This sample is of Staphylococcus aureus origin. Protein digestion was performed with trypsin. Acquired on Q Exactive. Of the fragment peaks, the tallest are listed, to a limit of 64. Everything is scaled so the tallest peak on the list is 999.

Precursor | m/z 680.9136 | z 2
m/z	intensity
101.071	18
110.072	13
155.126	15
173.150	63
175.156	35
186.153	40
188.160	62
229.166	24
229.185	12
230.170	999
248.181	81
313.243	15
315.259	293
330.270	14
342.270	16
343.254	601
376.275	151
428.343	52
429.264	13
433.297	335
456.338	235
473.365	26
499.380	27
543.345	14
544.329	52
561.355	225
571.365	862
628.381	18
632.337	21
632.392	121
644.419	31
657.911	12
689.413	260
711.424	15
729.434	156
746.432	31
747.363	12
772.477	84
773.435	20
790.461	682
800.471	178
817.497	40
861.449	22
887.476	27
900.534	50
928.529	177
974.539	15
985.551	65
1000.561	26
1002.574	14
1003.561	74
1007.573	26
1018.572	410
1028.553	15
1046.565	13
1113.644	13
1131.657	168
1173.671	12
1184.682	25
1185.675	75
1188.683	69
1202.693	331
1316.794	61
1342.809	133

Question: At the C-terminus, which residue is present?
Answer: Lysine [K].

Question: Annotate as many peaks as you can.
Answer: y1 +K[+229.1629] 376.275; y2 +G 433.297; y3 +Q 561.355; y4 +A 632.392; y5 +G 689.413; y6 +T 790.461; y8 +LD 1018.572; b1 +[+229.1629]-L 343.254; b2 +L 456.338; b3 +D 571.365; b5 +TG 729.434; b6 +A 800.471; b7 +Q 928.529; b8 +G 985.551; y3-H2O 543.345; y3-NH3 544.329; y6-NH3 773.435; y7-H2O 887.476; y8-H2O 1000.561; b5-H2O 711.424; a1 315.259; a2 428.343; a6 772.477; a7 900.534; immonium Q 101.071; whole tag 230.170

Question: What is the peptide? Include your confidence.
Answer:
#1 [+229.1629]-LLDTGAQGK[+229.1629]: 99%

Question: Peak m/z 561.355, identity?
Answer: The ion y3 gives the peak at m/z 561.355; it corresponds to the last 3 residues (QGK), charge 1+.

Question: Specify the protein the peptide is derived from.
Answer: tRNA modification GTPase MnmE (mnmE, Q931E1), residues 208 to 216.

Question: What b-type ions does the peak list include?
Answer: b1, b2, b3, b5, b6, b7 and b8.

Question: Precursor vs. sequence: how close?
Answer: By calculation the m/z is 680.9137, which means an error of -0.1 ppm.